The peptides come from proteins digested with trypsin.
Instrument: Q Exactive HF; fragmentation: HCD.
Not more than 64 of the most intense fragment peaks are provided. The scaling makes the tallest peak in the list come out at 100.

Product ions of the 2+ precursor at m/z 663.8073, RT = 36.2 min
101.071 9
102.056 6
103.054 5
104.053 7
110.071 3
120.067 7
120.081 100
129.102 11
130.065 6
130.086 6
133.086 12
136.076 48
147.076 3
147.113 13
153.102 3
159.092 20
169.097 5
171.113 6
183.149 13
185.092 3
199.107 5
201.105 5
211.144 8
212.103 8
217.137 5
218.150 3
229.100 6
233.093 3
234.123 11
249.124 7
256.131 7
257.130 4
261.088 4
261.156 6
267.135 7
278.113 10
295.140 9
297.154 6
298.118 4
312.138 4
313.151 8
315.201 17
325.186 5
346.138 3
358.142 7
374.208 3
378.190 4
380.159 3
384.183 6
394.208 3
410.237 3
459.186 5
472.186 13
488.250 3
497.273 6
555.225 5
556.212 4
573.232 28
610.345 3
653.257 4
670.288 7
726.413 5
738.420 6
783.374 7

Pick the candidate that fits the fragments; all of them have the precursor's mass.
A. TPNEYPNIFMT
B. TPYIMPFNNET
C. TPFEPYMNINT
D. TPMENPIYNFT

D fits best. b and y ions matched in the spectrum: 3 for A, 2 for B, 2 for C and 7 for D.

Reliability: near certain, 99%
Explained peaks: [(120.081, "imm(F)"), (136.076, "imm(Y)"), (573.232, "b(5)+"), (472.186, "int. PMEN"), (183.149, "int. PI-CO"), (278.113, "int. YN"), (211.144, "int. PI"), (212.103, "int. NP"), (670.288, "b(6)+"), (783.374, "b(7)+"), (104.053, "imm(M)"), (358.142, "int. PME"), (249.124, "y(2)-H2O+"), (267.135, "y(2)+"), (120.067, "y(1)+"), (102.056, "y(1)-H2O+"), (229.100, "int. PM"), (171.113, "a(2)+"), (201.105, "int. PM-CO"), (555.225, "b(5)-H2O+"), (459.186, "b(4)+"), (199.107, "b(2)+"), (325.186, "int. NPI"), (653.257, "b(6)-NH3+"), (312.138, "b(3)-H2O+"), (556.212, "b(5)-NH3+"), (488.250, "int. NPIY"), (374.208, "int. PIY")]